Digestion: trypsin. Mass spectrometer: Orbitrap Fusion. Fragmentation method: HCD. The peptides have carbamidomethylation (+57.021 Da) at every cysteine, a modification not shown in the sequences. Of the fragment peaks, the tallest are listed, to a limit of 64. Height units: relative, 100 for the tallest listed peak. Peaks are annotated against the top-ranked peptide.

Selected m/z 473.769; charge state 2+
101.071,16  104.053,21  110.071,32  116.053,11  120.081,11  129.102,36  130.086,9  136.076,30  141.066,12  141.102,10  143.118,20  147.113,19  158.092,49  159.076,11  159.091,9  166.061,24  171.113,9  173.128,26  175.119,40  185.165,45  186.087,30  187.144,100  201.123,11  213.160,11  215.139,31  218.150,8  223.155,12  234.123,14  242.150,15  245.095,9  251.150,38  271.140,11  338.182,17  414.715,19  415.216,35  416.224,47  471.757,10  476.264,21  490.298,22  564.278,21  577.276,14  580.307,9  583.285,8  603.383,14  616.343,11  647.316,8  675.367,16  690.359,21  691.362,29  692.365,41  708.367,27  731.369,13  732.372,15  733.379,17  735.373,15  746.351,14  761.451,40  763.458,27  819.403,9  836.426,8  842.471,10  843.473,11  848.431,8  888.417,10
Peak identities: [(175.119, "y1 +R"), (490.298, "y4 +TLT"), (603.383, "y5 +L"), (761.451, "y7 +GT"), (186.087, "b2 +NA"), (158.092, "a2")]
Assignment: NAGTLTLTR (fairly high)
PTMs: none; Formula: C39H71N13O14; Explained intensity: 15%; Bonds covered: 4 of 8; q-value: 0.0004; Neutral mass: 945.523 Da; Order taken from the database: N1-A2, G3-T4, T6-T8